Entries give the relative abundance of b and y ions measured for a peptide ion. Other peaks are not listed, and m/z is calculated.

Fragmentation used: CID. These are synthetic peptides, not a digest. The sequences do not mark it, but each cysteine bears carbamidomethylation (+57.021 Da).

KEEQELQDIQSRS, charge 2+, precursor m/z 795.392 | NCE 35
258.145	3	b2
262.151	3	y2
349.183	14	y3
353.180	2	y6++
387.187	7	b3
477.242	34	y4
500.733	3	b8++
515.246	3	b4
590.326	100	y5
644.289	8	b5
705.353	50	y6
731.344	3	y12++
742.871	33	b12++
757.373	17	b6
833.411	52	y7
885.431	14	b7
946.495	59	y8
1000.458	63	b8
1075.538	37	y9
1113.542	20	b9
1203.596	26	y10
1241.601	12	b10
1328.633	2	b11
1332.639	32	y11
1461.682	25	y12

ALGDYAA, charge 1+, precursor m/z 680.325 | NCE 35
324.155	3	y3
357.177	7	b4
496.204	6	y5
520.240	47	b5
591.277	100	b6
609.288	2	y6

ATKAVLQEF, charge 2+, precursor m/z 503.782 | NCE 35
166.086	38	y1
173.092	7	b2
295.129	34	y2
301.187	7	b3
356.721	14	b7++
372.224	17	b4
421.243	52	b8++
423.187	55	y3
468.263	10	y8++
471.293	100	b5
536.271	83	y4
584.377	79	b6
635.340	14	y5
706.377	17	y6
712.435	100	b7
834.472	21	y7
841.478	83	b8

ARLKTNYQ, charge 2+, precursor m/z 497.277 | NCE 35
147.076	23	y1
228.146	23	b2
310.140	61	y2
327.166	3	y5++
341.230	23	b3
342.711	3	b6++
383.708	3	y6++
424.183	67	y3
469.325	70	b4
525.230	11	y4
570.372	17	b5
653.325	9	y5
684.415	67	b6
766.409	18	y6
847.478	100	b7

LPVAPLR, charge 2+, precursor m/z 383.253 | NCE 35
175.119	3	y1
211.144	10	b2
278.184	2	y5++
310.213	5	b3
326.711	100	y6++
456.293	17	y4
555.361	28	y5
652.414	5	y6

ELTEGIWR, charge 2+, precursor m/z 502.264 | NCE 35
175.119	10	y1
243.134	6	b2
344.182	2	b3
361.198	100	y2
381.201	16	y6++
473.224	7	b4
474.282	39	y3
530.246	1	b5
531.304	43	y4
643.330	3	b6
660.346	14	y5
761.394	16	y6
829.409	4	b7

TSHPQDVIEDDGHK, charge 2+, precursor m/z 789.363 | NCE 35
326.146	24	b3
341.193	13	y3
439.722	2	b8++
456.220	18	y4
551.257	4	b5
571.247	8	y5
626.794	33	y11++
666.284	14	b6
695.323	76	y12++
700.290	12	y6
716.310	22	b13++
738.839	3	y13++
765.353	12	b7
813.374	12	y7
878.437	8	b8
912.442	20	y8
1007.479	8	b9
1027.469	8	y9
1122.506	22	b10
1155.528	5	y10
1237.533	22	b11
1252.580	100	y11
1294.555	5	b12
1431.614	2	b13

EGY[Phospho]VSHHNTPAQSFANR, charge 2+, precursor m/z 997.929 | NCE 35
289.162	2	y2
360.199	10	y3
430.101	1	b3
496.251	4	y9++
507.267	11	y4
594.299	13	y5
621.802	10	y11++
637.253	11	b11++
690.332	18	y12++
701.283	2	b12++
722.358	10	y6
733.848	34	y13++
753.260	15	b6
783.382	22	y14++
793.395	6	y7
853.852	3	b15++
890.448	100	y8
904.897	11	y15++
910.873	5	b16++
933.408	70	y16++
991.496	20	y9
1004.362	3	b8
1105.538	55	y10
1242.597	32	y11
1273.500	4	b11
1379.656	5	y12
1401.558	4	b12
1466.688	4	y13
1488.590	1	b13
1706.696	1	b15
1820.739	2	b16